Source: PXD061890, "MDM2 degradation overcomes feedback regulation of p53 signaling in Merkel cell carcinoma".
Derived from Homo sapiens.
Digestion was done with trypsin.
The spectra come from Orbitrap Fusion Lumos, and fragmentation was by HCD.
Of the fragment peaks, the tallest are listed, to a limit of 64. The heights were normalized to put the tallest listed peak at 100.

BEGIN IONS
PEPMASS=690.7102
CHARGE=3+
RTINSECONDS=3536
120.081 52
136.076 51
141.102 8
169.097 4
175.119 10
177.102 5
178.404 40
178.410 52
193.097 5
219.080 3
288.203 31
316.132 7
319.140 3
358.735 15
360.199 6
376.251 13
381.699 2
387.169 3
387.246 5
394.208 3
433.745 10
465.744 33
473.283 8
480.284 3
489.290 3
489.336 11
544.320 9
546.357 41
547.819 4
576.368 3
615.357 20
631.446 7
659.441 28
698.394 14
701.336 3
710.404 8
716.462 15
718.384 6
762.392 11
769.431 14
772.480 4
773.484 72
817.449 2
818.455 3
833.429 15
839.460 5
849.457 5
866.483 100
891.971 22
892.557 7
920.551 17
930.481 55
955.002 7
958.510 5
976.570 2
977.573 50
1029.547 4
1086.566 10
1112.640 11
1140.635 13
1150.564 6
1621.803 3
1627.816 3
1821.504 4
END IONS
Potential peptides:
* (+304.21)-ALGIGGFGYPAM(+15.99)AAINAR (confidence 99%)
Mods: a TMTpro tag on the N-terminus and oxidation on M12 | Elemental formula: C87[13C]7H149N23[15N]2O25S | Mass error: +1.7 ppm | Backbone bonds with an ion: 16 of 17 | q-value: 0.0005 | Protein's organism: Homo sapiens | Precursor neutral mass: 2069.109 Da | Order taken from the database: N16-A17
Fragment assignments: y1 175.119, y3 360.199, y4 473.283, y5 544.320, y6 615.357, y7 762.392, y7^2+ 381.699, y8 833.429, y9 930.481, y9^2+ 465.744, y11 1150.564, b1 376.251, b2 489.336, b3 546.357, b4 659.441, b5 716.462, b6 773.484, b7 920.551, b8 977.573, b9 1140.635, y7-CH4SO 698.394, y8-CH4SO 769.431, y9-CH4SO 866.483, y9-CH4SO^2+ 433.745, y10-CH4SO 1029.547, y11-CH4SO 1086.566, a4 631.446, a7 892.557, a9 1112.640, int PA-CO 141.102, int PA 169.097, int AM(+15.99) 219.080, int PAM(+15.99) 316.132, int GGFG 319.140, int PAM(+15.99)A 387.169, imm(F) 120.081, imm(Y) 136.076